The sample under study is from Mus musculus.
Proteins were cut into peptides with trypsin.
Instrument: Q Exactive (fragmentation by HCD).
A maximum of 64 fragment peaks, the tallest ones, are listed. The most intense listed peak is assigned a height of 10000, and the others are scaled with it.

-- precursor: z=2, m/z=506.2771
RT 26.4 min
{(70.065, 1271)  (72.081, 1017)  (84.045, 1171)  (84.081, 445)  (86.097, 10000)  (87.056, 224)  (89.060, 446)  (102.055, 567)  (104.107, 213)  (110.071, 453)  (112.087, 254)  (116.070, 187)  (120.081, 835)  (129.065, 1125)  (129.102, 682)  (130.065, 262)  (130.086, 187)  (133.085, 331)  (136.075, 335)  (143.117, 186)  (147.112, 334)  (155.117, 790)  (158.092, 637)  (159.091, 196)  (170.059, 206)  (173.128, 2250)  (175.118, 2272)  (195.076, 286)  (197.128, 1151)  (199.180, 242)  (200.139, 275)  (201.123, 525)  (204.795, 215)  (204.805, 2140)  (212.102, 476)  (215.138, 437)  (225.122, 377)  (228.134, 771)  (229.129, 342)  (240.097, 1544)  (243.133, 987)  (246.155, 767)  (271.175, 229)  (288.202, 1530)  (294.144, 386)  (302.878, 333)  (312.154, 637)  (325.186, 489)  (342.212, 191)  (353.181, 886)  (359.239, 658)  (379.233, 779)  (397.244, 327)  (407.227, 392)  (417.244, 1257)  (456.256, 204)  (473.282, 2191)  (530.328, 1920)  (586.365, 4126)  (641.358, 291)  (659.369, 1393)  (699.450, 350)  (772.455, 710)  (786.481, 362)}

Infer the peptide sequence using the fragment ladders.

The neutral mass calculated from the precursor m/z 506.2771 and charge 2+ is 1010.540 Da.

y ladder, starting at 19.018 for water plus a proton, read from the C-terminus:
y1 175.118: +156.100 = R
y2 288.202: +113.084 = L/I
y3 417.244: +129.042 = E
y4 530.328: +113.084 = L/I
y5 659.369: +129.041 = E
y6 772.455: +113.086 = L/I
Last y ion to whole peptide (MH+): 239.09 = a gap, left open

b series (read from the N-terminus; start 1.007, a proton):
b? 240.097: +239.090 = a gap, left open
b? 353.181: +113.084 = L/I

What the steps support is {239.090}LELELR; they leave the rest open. L stands for leucine or isoleucine, which have the same mass.

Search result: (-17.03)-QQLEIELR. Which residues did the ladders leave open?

(-17.03)-QQ weighs 239.091, for the gap of 239.090.
Total: 1010.540 Da calculated, 1010.540 Da from the precursor.

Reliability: almost certain
Peaks accounted for:
175.12: y1
288.20: y2
417.24: y3
530.33: y4
659.37: y5
772.46: y6
240.10: b2
353.18: b3
158.09: y1-NH3
271.18: y2-NH3
641.36: y5-H2O
84.05: a1
212.10: a2
325.19: a3
215.14: internal LE-CO
225.12: internal LE-H2O
243.13: internal LE
86.10: immonium L/I
102.06: immonium E
112.09: immonium R-NH3